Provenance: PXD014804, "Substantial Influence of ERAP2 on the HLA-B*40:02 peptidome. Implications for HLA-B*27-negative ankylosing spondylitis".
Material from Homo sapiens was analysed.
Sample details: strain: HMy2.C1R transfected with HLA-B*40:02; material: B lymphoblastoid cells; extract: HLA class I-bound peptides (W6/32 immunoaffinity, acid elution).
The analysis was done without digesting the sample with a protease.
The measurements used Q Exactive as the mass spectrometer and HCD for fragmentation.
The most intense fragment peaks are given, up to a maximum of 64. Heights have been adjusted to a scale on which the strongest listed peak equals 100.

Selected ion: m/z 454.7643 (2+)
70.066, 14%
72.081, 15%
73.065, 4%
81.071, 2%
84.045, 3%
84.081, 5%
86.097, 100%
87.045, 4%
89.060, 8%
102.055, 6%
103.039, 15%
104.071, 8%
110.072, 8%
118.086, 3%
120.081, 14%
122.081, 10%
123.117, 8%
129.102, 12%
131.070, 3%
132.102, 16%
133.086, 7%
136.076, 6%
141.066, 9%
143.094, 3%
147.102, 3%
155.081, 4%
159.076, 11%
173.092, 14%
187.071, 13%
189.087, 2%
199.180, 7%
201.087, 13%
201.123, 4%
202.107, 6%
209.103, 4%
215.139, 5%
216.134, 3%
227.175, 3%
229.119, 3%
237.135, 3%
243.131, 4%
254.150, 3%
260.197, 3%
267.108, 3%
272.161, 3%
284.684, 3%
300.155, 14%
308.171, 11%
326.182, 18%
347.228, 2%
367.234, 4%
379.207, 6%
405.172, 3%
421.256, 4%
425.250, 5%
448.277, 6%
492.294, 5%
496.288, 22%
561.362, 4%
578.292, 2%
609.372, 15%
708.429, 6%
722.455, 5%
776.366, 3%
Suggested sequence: ADLLAVHAV (99%)
Mods: none | Formula: C41H69N11O12 | Theoretical neutral mass: 907.5127 Da | Share of listed intensity explained: 52% | Bonds covered: 6 of 8 | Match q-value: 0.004 | Precursor neutral mass: 907.514 Da
Peaks accounted for:
70.066, 14% <?>
72.081, 15% <imm. V>
73.065, 4% <?>
81.071, 2% <?>
84.045, 3% <?>
84.081, 5% <?>
86.097, 100% <imm. L/I>
87.045, 4% <?>
89.060, 8% <?>
102.055, 6% <?>
103.039, 15% <?>
104.071, 8% <?>
110.072, 8% <imm. H>
118.086, 3% <y1>
120.081, 14% <?>
122.081, 10% <?>
123.117, 8% <?>
129.102, 12% <?>
131.070, 3% <?>
132.102, 16% <?>
133.086, 7% <?>
136.076, 6% <?>
141.066, 9% <?>
143.094, 3% <?>
147.102, 3% <?>
155.081, 4% <?>
159.076, 11% <a2>
173.092, 14% <?>
187.071, 13% <b2>
189.087, 2% <?>
199.180, 7% <LL-CO internal>
201.087, 13% <?>
201.123, 4% <DL-CO internal>
202.107, 6% <?>
209.103, 4% <HA internal>
215.139, 5% <?>
216.134, 3% <?>
227.175, 3% <LL internal>
229.119, 3% <DL internal>
237.135, 3% <VH internal>
243.131, 4% <?>
254.150, 3% <?>
260.197, 3% <?>
267.108, 3% <?>
272.161, 3% <a3>
284.684, 3% <?>
300.155, 14% <b3>
308.171, 11% <y3-H2O>
326.182, 18% <y3>
347.228, 2% <?>
367.234, 4% <?>
379.207, 6% <AVHA internal>
405.172, 3% <?>
421.256, 4% <LAVH internal>
425.250, 5% <y4>
448.277, 6% <?>
492.294, 5% <?>
496.288, 22% <y5>
561.362, 4% <?>
578.292, 2% <?>
609.372, 15% <y6>
708.429, 6% <?>
722.455, 5% <y7>
776.366, 3% <?>